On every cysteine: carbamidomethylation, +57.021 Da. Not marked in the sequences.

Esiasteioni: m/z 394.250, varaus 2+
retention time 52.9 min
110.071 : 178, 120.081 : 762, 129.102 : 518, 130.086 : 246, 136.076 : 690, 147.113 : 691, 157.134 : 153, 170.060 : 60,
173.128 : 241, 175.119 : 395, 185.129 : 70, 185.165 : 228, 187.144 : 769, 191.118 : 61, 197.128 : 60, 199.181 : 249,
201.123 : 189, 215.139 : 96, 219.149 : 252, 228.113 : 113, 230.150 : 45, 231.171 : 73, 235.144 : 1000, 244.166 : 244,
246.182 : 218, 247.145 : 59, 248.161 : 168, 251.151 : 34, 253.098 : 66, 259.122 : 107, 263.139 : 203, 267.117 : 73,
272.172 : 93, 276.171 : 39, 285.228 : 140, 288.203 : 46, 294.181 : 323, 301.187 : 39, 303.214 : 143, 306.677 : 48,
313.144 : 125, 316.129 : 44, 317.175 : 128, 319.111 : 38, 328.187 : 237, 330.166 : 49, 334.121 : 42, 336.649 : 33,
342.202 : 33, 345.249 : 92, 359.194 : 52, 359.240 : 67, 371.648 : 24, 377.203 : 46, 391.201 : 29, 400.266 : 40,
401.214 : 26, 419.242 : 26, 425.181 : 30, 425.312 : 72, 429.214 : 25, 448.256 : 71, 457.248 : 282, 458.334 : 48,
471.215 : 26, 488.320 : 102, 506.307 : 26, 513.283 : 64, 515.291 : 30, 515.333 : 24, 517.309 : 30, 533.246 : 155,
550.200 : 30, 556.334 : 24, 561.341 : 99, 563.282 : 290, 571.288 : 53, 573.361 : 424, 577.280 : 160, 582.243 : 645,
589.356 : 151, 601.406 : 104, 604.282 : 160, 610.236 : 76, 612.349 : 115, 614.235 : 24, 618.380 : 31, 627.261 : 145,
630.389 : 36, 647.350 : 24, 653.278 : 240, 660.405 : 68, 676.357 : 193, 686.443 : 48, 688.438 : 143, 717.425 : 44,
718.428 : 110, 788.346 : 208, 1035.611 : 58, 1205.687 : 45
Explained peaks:
147.113  y1 +K
246.182  y2 +V
345.249  y3 +V
458.334  y4 +I
573.361  y5 +D
686.443  y6 +I
215.139  b2 +TI
330.166  b3 +D
129.102  y1-H2O
130.086  y1-NH3
556.334  y5-NH3
197.128  b2-H2O
187.144  a2
Ranked matches:
- TIDIVVK	secure
Mods: none | Elemental formula: C36H66N8O11 | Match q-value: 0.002 | Observed mass: 786.485 Da

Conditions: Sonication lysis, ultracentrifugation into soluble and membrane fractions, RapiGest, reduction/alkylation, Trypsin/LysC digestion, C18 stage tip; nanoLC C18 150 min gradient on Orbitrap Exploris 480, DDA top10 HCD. Cleavage enzyme: trypsin. Mass spectrometer: Orbitrap Exploris 480.